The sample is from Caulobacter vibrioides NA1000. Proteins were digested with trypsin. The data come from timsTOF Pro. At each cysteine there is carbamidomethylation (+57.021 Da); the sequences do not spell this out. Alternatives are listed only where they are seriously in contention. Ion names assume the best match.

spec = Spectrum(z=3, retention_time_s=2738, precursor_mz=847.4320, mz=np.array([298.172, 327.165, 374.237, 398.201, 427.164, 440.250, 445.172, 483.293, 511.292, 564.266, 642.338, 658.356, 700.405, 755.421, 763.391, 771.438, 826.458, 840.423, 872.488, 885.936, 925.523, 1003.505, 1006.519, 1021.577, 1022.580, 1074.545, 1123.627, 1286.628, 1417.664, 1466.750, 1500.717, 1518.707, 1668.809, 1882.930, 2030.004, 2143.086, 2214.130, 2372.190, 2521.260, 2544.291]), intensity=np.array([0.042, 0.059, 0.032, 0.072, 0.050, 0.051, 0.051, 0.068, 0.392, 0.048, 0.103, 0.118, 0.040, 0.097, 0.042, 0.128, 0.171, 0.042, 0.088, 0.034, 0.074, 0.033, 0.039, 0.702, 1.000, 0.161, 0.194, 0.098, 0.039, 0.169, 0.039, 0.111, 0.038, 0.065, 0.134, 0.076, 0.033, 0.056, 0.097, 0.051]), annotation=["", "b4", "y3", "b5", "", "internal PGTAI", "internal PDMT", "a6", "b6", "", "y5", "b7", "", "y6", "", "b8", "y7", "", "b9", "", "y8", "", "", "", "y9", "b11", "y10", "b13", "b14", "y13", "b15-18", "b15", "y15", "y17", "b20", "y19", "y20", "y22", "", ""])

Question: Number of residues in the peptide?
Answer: Residues: 24.

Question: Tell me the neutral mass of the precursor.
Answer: In daltons, 2539.274, from (m/z − 1.00728) × 3.

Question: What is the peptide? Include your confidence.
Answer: APGTAIFLTSDPDMTPVALMHNLK
Confidence: 99%

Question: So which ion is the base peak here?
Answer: The m/z 1022.580 peak is y9, meaning the last 9 residues (PVALMHNLK), charge 1+.

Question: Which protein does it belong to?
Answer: Probable potassium transport system protein Kup (kup, B8GXM1), residues 516 to 539.

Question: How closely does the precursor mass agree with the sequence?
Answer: m/z calculated: 847.4344. Resulting error: -2.9 ppm.

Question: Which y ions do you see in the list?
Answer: y3, y5, y6, y7, y8, y9, y10, y13, y15, y17, y19, y20 and y22.